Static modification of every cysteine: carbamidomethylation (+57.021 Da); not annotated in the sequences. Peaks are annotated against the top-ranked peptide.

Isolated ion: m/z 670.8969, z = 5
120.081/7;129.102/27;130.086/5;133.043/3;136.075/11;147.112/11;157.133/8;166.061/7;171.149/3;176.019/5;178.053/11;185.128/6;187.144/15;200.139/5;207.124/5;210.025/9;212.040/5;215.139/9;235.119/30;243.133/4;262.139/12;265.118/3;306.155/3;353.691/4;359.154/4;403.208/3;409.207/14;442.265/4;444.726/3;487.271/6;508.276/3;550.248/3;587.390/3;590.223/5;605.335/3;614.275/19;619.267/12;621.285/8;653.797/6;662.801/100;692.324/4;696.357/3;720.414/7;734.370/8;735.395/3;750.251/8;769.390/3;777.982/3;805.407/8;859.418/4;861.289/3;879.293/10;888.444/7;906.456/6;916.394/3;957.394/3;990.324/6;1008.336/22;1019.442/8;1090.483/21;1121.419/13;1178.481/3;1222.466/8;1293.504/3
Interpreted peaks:
120.08	Imm-F
129.10	y1-H2O+
130.09	y1-NH3+
133.04	Imm-C(cam)
136.08	Imm-Y
147.11	y1+
157.13	a2+
185.13	b2+
187.14	internal TL-CO
200.14	internal AK
207.12	internal PH-CO
215.14	internal TL
235.12	internal PH
243.13	internal LE
262.14	y2+
306.16	internal PHA
359.15	internal KDD
403.21	b7++
409.21	y3+
442.27	b4+
444.73	b8-H2O++
508.28	y4+
550.25	internal KEYE
614.28	y10++
653.80	y11-H2O++
662.80	y11++
696.36	y6+
734.37	b6+
777.98	y19+++
805.41	b7+
859.42	y7+
888.44	b8-H2O+
906.46	b8+
1019.44	y8+
1090.48	y9+
Ranked matches:
- LAKEYEATLEECCAKDDPHACYSTVFDK, firm
Modifications: only the fixed ones; Mass error: -2.9 ppm; Taxon: Bos taurus; Residues whose order the peaks leave open: L1-A2, K3-E4, Y5-E6, E10-D17, S23-T24

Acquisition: The sample derives from Mus musculus. Conditions of this sample: material: testis lysate; time: 17-18 days postpartum; treatment: anti-DICER immunoprecipitation; extract: immunoprecipitate, on-bead trypsin digest. Cleavage enzyme: trypsin. Spectra from Q Exactive HF-X, fragmentation method HCD.